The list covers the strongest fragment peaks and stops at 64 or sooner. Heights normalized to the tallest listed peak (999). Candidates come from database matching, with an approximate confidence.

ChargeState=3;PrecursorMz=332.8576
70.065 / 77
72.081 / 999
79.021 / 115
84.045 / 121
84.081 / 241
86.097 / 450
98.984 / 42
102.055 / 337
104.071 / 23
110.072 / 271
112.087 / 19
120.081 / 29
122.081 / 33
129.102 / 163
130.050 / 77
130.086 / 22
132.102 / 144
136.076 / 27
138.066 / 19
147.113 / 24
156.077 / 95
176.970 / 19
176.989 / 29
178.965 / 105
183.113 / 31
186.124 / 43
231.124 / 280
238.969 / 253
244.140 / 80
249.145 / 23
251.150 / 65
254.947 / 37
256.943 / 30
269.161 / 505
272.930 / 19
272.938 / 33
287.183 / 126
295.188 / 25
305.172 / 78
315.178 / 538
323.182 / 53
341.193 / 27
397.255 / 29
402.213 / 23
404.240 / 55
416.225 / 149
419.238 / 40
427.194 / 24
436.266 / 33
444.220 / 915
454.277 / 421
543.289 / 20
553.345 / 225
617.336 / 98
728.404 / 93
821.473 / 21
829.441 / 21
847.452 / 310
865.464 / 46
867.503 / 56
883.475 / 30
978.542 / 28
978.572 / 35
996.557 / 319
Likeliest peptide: RSAEVGKHL, probability 0.99
PTMs: none
Calculated monoisotopic mass: 995.5512 Da
Share of listed intensity explained: 75%
Protein: Transmembrane and coiled-coil domain-containing protein 4 (TMCO4, Q5TGY1)
Location: 376-384
Observed mass: 995.551 Da
Residues whose order the peaks leave open: R1-S2
Ions assigned:
* 72.081 = imm V
* 84.045 = imm E-H2O
* 84.081 = imm K-NH3
* 86.097 = imm L/I
* 102.055 = imm E
* 110.072 = imm H
* 112.087 = imm R-NH3
* 132.102 = y1
* 186.124 = int(GK)
* 244.140 = b2
* 251.150 = y2-H2O
* 269.161 = y2
* 287.183 = a3
* 315.178 = b3
* 323.182 = int(GKH)
* 397.255 = y3
* 416.225 = a4
* 427.194 = b4-NH3
* 436.266 = y4-H2O
* 444.220 = b4
* 454.277 = y4
* 543.289 = b5
* 553.345 = y5
* 728.404 = b7
* 847.452 = b8-H2O
* 865.464 = b8
* 996.557 = p

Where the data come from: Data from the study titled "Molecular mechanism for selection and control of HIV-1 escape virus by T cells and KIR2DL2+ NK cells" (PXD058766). The study covers Homo sapiens and Human immunodeficiency virus 1. Sample conditions: strain: CD4.221-C*12:02; material: B lymphoblastoid cells; treatment: HIV-1 NL4-3 PolV472A infection; genotype: virus Pol V472A mutant; time: 3 days post infection; extract: HLA class I peptides (W6/32 immunoprecipitation); fraction: even fraction pool. The spectra come from peptides that were not subjected to protease digestion. Spectra from Q Exactive HF.